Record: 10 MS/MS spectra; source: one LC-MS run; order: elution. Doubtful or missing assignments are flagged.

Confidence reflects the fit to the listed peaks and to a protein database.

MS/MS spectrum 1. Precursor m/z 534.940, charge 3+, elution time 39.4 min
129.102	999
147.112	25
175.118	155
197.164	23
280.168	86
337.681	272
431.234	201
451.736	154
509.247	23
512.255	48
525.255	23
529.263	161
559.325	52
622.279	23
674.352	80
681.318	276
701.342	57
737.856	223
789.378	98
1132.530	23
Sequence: KLTQDDLDDKQQR
Probability: 75%
Lower-ranked matches: KLTNEDLDDKQQR, 20%
Labelled peaks, taking the likeliest candidate: 681.318 = y11++ | 337.681 = y5++ | 737.856 = y12++ | 431.234 = y3 | 529.263 = p-NH3+++ | 175.118 = y1 | 451.736 = y7++ | 789.378 = y6 | 280.168 = y4++ | 674.352 = y5 | 701.342 = b6 | 559.325 = y4 | 509.247 = y8++ | 1132.530 = y9 | 622.279 = y10-NH3++

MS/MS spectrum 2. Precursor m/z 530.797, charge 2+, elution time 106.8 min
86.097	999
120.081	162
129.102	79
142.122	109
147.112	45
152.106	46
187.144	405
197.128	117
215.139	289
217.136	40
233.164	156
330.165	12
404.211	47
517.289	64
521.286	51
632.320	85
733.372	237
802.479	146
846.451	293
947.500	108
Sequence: LTLTDIQEK
Probability: 50%
Lower-ranked matches: LTLTDLQEK, 50%
Labelled peaks, taking the likeliest candidate: 86.097 = immonium L/I | 187.144 = a2 | 846.451 = y7 | 215.139 = b2 | 733.372 = y6 | 197.128 = b2-H2O | 947.500 = y8 | 632.320 = y5 | 129.102 = y1-H2O | 517.289 = y4 | 404.211 = y3 | 147.112 = y1 | 330.165 = internal LTD

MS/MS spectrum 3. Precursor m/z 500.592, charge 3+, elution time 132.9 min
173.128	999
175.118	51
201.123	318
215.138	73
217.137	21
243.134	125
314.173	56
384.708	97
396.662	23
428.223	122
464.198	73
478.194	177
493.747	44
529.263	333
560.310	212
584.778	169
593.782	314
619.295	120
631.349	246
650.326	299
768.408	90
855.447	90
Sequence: SLIEAMSHAGITNR
Probability: 99%
Lower-ranked matches: none found
Cleavages seen: 9 of 13
From protein: CTP synthase (pyrG, Q88MG1)
Taxon: Pseudomonas putida
Labelled peaks: 173.128 = a2 | 529.263 = y10++ | 201.123 = b2 | 593.782 = y11++ | 650.326 = y12++ | 631.349 = y6 | 560.310 = y5 | 584.778 = y11-H2O++ | 243.134 = internal IE | 428.223 = y8++ | 384.708 = y7++ | 855.447 = y8 | 768.408 = y7 | 215.138 = internal IT | 314.173 = internal IEA | 175.118 = y1 | 493.747 = y9++

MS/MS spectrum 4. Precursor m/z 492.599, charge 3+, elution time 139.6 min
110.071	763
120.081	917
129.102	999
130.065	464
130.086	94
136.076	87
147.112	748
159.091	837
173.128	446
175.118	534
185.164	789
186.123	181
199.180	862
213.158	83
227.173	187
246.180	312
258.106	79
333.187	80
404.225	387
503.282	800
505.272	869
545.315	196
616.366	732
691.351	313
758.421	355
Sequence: LILEQSTWTAASR
Probability: 99%
Lower-ranked matches: none found
Cleavages seen: 6 of 12
From protein: Cell division protein FtsL (ftsL, Q88N83)
Taxon: Pseudomonas putida
Labelled peaks: 505.272 = y5 | 199.180 = a2 | 159.091 = immonium W | 175.118 = y1 | 404.225 = y4 | 691.351 = y6 | 227.173 = b2 | 333.187 = y3

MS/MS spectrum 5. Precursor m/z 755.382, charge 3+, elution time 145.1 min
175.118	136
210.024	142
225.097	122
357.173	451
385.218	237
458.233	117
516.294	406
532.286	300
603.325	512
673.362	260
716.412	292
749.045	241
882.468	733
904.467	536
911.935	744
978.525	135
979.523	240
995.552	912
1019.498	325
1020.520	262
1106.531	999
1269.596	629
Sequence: LKAEPGASGALYSDGMLAFHTK
Probability: 90%
Lower-ranked matches: none found
Cleavages seen: 10 of 21
From protein: Lipoprotein (PP_4961, Q88D66)
Taxon: Pseudomonas putida
Labelled peaks: 1106.531 = y10 | 995.552 = b11 | 911.935 = y18++ | 882.468 = b10 | 1269.596 = y11 | 904.467 = y8 | 603.325 = y5 | 1019.498 = y9 | 532.286 = y4 | 716.412 = y6 | 385.218 = y3 | 978.525 = b11-NH3

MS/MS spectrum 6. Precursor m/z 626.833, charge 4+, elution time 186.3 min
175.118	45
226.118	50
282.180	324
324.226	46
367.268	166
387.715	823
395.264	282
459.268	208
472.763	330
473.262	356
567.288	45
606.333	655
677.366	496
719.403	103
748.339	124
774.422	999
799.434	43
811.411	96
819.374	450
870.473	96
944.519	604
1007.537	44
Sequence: APLLPEGYYLKDEAVAPAFNAVR
Probability: 90%
Lower-ranked matches: none found
Cleavages seen: 8 of 22
From protein: Mannosyltransferase (PP_1780, Q88LZ6)
Taxon: Pseudomonas putida
Labelled peaks: 774.422 = y7 | 387.715 = y7++ | 606.333 = y5 | 944.519 = y9 | 677.366 = y6 | 473.262 = y9++ isotope | 472.763 = y9++ | 282.180 = b3 | 395.264 = b4 | 459.268 = y4 | 367.268 = a4 | 324.226 = internal PLL | 175.118 = y1

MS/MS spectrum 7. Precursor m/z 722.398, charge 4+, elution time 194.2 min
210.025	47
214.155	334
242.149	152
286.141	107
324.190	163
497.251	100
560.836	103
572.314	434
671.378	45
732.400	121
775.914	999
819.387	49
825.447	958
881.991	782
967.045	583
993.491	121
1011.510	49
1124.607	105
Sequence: QIVADLDAQGLLVSIDDHALKVPKGDR
Probability: 90%
Lower-ranked matches: none found
Cleavages seen: 10 of 26
From protein: Valine--tRNA ligase (valS, Q88P76)
Taxon: Pseudomonas putida
Labelled peaks: 775.914 = y14++ | 825.447 = y15++ | 881.991 = y16++ | 967.045 = y18++ | 572.314 = y5 | 214.155 = a2 | 324.190 = b3-NH3 | 242.149 = b2 | 993.491 = b10-H2O | 732.400 = y13++ | 286.141 = internal VAD | 1124.607 = b11 | 560.836 = y10++ | 1011.510 = b10 | 671.378 = y6

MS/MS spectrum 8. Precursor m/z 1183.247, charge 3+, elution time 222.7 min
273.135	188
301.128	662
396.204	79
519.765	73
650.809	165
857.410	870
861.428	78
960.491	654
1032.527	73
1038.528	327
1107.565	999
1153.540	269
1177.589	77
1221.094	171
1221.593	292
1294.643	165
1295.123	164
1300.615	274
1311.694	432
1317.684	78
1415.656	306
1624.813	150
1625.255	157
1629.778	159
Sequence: HYLGLNYVFPIASDQSLTLDFNGYKSDIDNK
Probability: 90%
Lower-ranked matches: none found
Cleavages seen: 9 of 30
Labelled peaks: 1107.565 = b9 | 301.128 = b2 | 960.491 = b8 | 1415.656 = y12 | 1221.593 = y22++ isotope | 1300.615 = y11 | 1153.540 = y10 | 273.135 = a2 | 1221.094 = y22++ | 650.809 = y11++ | 1294.643 = y23++ | 1629.778 = y14 | 396.204 = b3-H2O | 861.428 = b7 | 1317.684 = b11 | 1177.589 = p-NH3+++

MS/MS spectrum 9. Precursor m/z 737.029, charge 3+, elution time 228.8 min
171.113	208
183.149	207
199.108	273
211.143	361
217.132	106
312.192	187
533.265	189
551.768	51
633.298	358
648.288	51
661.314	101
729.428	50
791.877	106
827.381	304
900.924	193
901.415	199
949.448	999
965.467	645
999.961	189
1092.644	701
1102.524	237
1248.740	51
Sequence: LPTPFATFTMHGFLDEATGR
Probability: 90%
Lower-ranked matches: none found
Cleavages seen: 9 of 19
From protein: GTP cyclohydrolase-2 (ribA, Q88QH1)
Taxon: Pseudomonas putida
Labelled peaks: 949.448 = y17++ | 965.467 = y9 | 211.143 = b2 | 633.298 = y17+++ | 827.381 = y15++ | 199.108 = internal PT | 1102.524 = y10 | 171.113 = internal PT-CO | 183.149 = a2 | 900.924 = y16++ | 533.265 = y5 | 999.961 = y18++ | 312.192 = b3 | 791.877 = y14++ | 551.768 = y10++ | 648.288 = y6

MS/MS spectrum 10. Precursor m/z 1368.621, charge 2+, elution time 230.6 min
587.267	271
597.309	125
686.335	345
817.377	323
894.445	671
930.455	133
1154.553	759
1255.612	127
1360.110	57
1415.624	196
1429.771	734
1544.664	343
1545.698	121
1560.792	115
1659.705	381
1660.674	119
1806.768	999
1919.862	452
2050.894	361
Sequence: DLGSDVVMIFDEC[Carbamidomethyl]TPYPAEHDVAR
Probability: 90%
Lower-ranked matches: none found
Cleavages seen: 11 of 23
From protein: Queuine tRNA-ribosyltransferase (tgt, Q88PL7)
Taxon: Pseudomonas putida
Labelled peaks: 1806.768 = y15 | 1154.553 = y10 | 894.445 = y8 | 1919.862 = y16 | 1659.705 = y14 | 2050.894 = y17 | 686.335 = b7 | 1544.664 = y13 | 817.377 = b8 | 587.267 = b6 | 1415.624 = y12 | 930.455 = b9 | 1255.612 = y11 | 597.309 = y5 | 1360.110 = p-NH3++

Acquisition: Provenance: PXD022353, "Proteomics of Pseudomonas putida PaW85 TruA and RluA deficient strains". Sample species: Pseudomonas putida KT2440. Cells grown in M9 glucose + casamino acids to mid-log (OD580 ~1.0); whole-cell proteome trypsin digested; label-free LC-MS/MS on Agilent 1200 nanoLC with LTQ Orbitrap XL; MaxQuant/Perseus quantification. Sample conditions: strain: PaW85 (KT2440 isogenic); material: whole cells; genotype: rluA deletion; medium: M9 glucose + casamino acids; time: mid-log phase. The proteins underwent trypsin digestion. The spectra were recorded on LTQ Orbitrap XL.